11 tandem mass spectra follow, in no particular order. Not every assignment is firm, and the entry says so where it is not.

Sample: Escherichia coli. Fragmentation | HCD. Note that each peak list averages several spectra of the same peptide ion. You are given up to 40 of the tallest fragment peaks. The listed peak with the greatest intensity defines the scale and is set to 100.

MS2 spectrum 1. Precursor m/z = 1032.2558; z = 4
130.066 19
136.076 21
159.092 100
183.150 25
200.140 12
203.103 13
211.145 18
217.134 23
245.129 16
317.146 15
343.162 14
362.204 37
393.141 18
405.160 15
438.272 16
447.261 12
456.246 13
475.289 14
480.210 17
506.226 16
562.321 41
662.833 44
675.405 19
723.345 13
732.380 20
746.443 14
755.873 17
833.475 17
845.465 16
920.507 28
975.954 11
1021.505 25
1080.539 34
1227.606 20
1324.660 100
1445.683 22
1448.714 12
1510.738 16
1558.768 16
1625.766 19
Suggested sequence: TTNYYAPGHQQAIIYNDPILNIDWPFC[+57.0215]SSALSLSQK (prob. 0.99)
PTMs: carbamidomethylation on C27
Fragment assignments: 159.09 = imm(W); 1324.66 = y12; 662.83 = y12²⁺; 562.32 = y5; 362.20 = y3; 1080.54 = y10; 920.51 = y9; 183.15 = internal-PI-CO; 217.13 = internal-PF-CO; 1445.68 = b13; 136.08 = imm(Y); 1227.61 = y11; 675.41 = y6; 1625.77 = y14; 211.15 = internal-PI; 393.14 = internal-YND; 755.87 = y13²⁺; 480.21 = b4; 833.48 = y8; 1510.74 = y13; 438.27 = internal-PILN; 1558.77 = b14; 245.13 = internal-PF; 506.23 = internal-IYND; 317.15 = b3; 405.16 = internal-PFC[+57.0215]; 475.29 = y4; 343.16 = internal-NID; 746.44 = y7; 203.10 = b2; 456.25 = internal-LNID; 723.35 = b13²⁺; 975.95 = b17²⁺

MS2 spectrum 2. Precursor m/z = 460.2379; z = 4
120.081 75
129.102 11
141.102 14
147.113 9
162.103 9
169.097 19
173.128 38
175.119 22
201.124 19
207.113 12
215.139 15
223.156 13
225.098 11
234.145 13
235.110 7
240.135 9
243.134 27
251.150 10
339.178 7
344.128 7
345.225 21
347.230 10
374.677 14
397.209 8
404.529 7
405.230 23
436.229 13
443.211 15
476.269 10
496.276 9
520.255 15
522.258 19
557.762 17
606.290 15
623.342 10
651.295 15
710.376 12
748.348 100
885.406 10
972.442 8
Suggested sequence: TVLEALPAASHPMDVMR (prob. 0.99)
PTMs: none
Fragment assignments: 748.35 = y6; 173.13 = a2; 243.13 = internal-LE; 405.23 = y3; 175.12 = y1; 201.12 = b2; 169.10 = internal-PA; 557.76 = y10²⁺; 606.29 = y11²⁺; 215.14 = internal-LE-CO; 651.30 = y5; 443.21 = y7²⁺; 520.26 = y4; 141.10 = internal-PA-CO; 374.68 = y6²⁺; 225.10 = internal-SH; 885.41 = y7; 240.14 = internal-PAA; 496.28 = b5-H2O; 972.44 = y8; 404.53 = y11³⁺; 344.13 = internal-PMD

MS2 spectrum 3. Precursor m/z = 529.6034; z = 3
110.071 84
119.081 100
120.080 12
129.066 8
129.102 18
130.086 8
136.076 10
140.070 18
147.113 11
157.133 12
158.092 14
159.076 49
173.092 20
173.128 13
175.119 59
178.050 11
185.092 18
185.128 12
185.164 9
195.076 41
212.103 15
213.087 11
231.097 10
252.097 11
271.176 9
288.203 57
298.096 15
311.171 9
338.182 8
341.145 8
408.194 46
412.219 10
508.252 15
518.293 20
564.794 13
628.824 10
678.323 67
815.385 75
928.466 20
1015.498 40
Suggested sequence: TQTGALSIHC[+57.0215]TELR (prob. 0.99)
PTMs: carbamidomethylation on C10
Fragment assignments: 110.07 = imm(H); 815.39 = y6; 678.32 = y5; 175.12 = y1; 288.20 = y2; 159.08 = internal-TG; 408.19 = y6²⁺; 1015.50 = y8; 518.29 = y4; 928.47 = y7; 298.10 = internal-HC[+57.0215]; 508.25 = y8²⁺; 212.10 = b2-H2O; 158.09 = y1-NH3; 564.79 = y9²⁺; 185.13 = internal-AL; 157.13 = internal-AL-CO; 213.09 = b2-NH3; 628.82 = y11²⁺; 231.10 = internal-TE; 271.18 = y2-NH3; 129.07 = internal-GA; 338.18 = internal-SIH

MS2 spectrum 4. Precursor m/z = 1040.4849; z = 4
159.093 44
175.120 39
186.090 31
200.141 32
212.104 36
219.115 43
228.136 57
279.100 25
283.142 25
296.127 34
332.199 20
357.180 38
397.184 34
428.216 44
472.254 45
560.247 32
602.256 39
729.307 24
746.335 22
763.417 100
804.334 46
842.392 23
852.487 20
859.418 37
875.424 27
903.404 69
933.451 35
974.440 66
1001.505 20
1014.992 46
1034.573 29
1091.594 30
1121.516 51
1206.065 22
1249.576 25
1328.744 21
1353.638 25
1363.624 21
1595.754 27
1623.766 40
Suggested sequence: SRQDDAMVAFQNFIKNYPDSTYLPN[+0.9840]AN[+0.9840]YWLGQLNY (prob. 0.60) or SRQDDAMVAFQNFIKN[+0.9840]YPDSTYLPN[+0.9840]ANYWLGQLNY (prob. 0.10) or SRQDDAMVAFQNFIKN[+0.9840]YPDSTYLPNAN[+0.9840]YWLGQLNY (prob. 0.10) or anything else (prob. 0.20)
The doubt is over which residue is modified.
Fragment assignments (best match): 903.40 = b8; 974.44 = b9; 1121.52 = b10; 1014.99 = b17²⁺; 804.33 = b7; 159.09 = imm(W); 1623.77 = b14; 602.26 = b5; 933.45 = b16²⁺; 296.13 = y2; 1595.75 = a14; 279.10 = y2-NH3; 1249.58 = b11; 1206.07 = b21-H2O²⁺; 1363.62 = b12

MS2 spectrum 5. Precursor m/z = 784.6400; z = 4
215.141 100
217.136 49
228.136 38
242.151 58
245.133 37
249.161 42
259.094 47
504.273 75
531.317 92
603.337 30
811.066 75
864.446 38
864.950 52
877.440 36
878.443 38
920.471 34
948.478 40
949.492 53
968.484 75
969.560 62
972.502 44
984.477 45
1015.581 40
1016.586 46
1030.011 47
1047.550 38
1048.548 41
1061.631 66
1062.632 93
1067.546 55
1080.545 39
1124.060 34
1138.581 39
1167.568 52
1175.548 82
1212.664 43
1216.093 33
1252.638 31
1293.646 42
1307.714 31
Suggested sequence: TLLQYSPSSTN[+0.9840]SQPWHFIVASTEEGKAR (prob. 0.60) or anything else (prob. 0.40)
Fragment assignments: 215.14 = b2; 864.95 = y15²⁺ iso1; 1048.55 = y10 iso1; 948.48 = y9; 1047.55 = y10; 878.44 = y8 iso1; 864.45 = y15²⁺; 877.44 = y8; 1307.71 = y12

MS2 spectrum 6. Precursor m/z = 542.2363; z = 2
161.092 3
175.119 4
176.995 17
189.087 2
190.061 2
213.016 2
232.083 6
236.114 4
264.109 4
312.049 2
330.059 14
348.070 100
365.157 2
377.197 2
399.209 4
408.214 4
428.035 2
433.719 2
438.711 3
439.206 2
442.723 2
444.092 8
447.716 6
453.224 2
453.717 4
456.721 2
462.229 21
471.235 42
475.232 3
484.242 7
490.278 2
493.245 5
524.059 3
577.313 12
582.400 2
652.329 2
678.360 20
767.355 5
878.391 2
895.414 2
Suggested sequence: TSH[+79.9663]TSIMAR (prob. 0.99)
PTMs: phosphorylation on H3
Fragment assignments: 678.36 = y6; 577.31 = y5; 493.25 = precursor-H3PO4²⁺; 175.12 = y1; 161.09 = a2; 490.28 = y4; 377.20 = y3; 189.09 = b2

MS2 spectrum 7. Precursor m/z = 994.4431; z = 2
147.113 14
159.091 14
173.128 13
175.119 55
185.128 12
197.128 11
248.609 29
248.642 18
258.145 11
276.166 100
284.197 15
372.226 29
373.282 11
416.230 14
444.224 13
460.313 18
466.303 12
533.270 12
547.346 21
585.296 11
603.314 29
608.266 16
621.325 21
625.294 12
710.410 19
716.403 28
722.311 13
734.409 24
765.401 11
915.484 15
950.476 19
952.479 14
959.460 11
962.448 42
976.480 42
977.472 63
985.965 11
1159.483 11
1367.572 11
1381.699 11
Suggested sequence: TVGWIAHWSEM[+15.9949]HSDGMK (prob. 0.65) or TVGWIAHWSEMHSDGM[+15.9949]K (prob. 0.25)
The doubt is over which residue is modified.
Fragment assignments (best match): 962.45 = precursor-CH4SO²⁺; 147.11 = y1; 159.09 = imm(W); 416.23 = a4; 444.22 = b4; 173.13 = a2; 765.40 = b7; 985.97 = precursor-NH3²⁺; 258.15 = b3; 1367.57 = y12-CH4SO; 1159.48 = y10-CH4SO

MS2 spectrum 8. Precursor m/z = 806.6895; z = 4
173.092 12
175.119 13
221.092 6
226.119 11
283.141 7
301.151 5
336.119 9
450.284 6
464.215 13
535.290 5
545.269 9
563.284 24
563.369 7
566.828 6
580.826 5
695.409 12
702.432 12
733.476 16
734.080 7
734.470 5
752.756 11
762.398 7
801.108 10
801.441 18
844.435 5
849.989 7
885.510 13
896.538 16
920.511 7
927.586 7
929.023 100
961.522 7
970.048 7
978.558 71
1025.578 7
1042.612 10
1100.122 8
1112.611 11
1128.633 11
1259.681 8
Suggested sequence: TATAQQLEYLKN[+0.9840]SIKSIQDYPKPGILFR (prob. 0.60) or anything else (prob. 0.40)
Fragment assignments: 175.12 = y1; 702.43 = y6; 173.09 = b2; 927.59 = y8

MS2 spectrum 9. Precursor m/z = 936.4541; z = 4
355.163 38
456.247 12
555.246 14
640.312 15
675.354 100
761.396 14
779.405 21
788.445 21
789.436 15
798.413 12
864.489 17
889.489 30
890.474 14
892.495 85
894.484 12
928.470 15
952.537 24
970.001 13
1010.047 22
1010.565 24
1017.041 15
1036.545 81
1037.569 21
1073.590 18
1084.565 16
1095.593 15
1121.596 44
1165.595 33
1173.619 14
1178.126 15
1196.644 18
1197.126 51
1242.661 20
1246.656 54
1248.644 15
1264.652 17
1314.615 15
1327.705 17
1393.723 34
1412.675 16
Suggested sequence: SRFSLSTLPAADFPN[+0.9840]LDDWQSEVEFTLPQATMK (prob. 0.90)
PTMs: deamidation on N15
Fragment assignments: 675.35 = y6; 892.50 = b8; 1036.55 = y9; 1246.66 = b12; 355.16 = internal-PAAD; 1393.72 = b13; 1165.60 = y10; 889.49 = y8; 788.45 = y7; 779.41 = b7; 1264.65 = y11; 864.49 = a8; 789.44 = y7 iso1; 761.40 = b7-H2O

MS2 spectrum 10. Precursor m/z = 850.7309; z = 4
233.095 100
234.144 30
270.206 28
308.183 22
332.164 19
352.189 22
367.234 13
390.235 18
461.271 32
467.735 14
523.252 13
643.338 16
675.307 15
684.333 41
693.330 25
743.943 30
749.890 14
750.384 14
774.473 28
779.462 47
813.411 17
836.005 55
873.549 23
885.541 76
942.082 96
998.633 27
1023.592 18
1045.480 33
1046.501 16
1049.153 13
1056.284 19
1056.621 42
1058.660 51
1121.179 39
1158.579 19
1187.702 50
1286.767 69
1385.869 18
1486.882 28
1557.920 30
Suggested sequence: TMVDDLKN[+0.9840]QLGSTIIVLATVVEGKVSLIAGVSK (prob. 0.99)
PTMs: deamidation on N8
Fragment assignments: 233.10 = b2; 942.08 = y19²⁺; 885.54 = y18²⁺; 1286.77 = y13; 836.01 = y17²⁺; 1058.66 = y11; 1187.70 = y12; 779.46 = y16²⁺; 1056.62 = y31³⁺; 1121.18 = y23²⁺; 461.27 = y5; 743.94 = y15²⁺; 1557.92 = y16; 234.14 = y2; 1486.88 = y15; 774.47 = y8; 998.63 = y20²⁺; 873.55 = y9; 332.16 = b3; 390.24 = y4; 1023.59 = y30³⁺; 1046.50 = b9; 675.31 = b6; 750.38 = b14-H2O²⁺; 1049.15 = y21²⁺

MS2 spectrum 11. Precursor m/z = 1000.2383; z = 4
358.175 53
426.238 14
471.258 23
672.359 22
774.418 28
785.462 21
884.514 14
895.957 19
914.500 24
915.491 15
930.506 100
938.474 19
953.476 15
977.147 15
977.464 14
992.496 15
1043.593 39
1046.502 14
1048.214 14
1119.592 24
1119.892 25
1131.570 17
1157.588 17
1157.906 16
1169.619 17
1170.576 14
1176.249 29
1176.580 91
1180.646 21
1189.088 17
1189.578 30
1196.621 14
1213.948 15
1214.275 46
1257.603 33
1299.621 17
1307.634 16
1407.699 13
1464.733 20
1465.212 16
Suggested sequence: TGAQLGN[+0.9840]SQLVDSLVHDGLWDAFNDYHIGVTAENLAR (prob. 0.98)
PTMs: deamidation on N7
Fragment assignments: 930.51 = y9; 1176.58 = y32³⁺; 358.18 = b4; 1214.28 = y33³⁺; 1043.59 = y10; 1257.60 = y22²⁺; 1189.58 = y21²⁺ iso1; 774.42 = y7; 471.26 = b5; 672.36 = y12²⁺; 1180.65 = y11; 1464.73 = y26²⁺; 938.47 = y25³⁺; 895.96 = y16²⁺; 1131.57 = y20²⁺; 1189.09 = y21²⁺; 1157.59 = y31³⁺; 1299.62 = y36³⁺; 1157.91 = y31³⁺ iso1; 1465.21 = y26²⁺ iso1; 953.48 = y17²⁺; 1213.95 = b34³⁺; 1046.50 = y18²⁺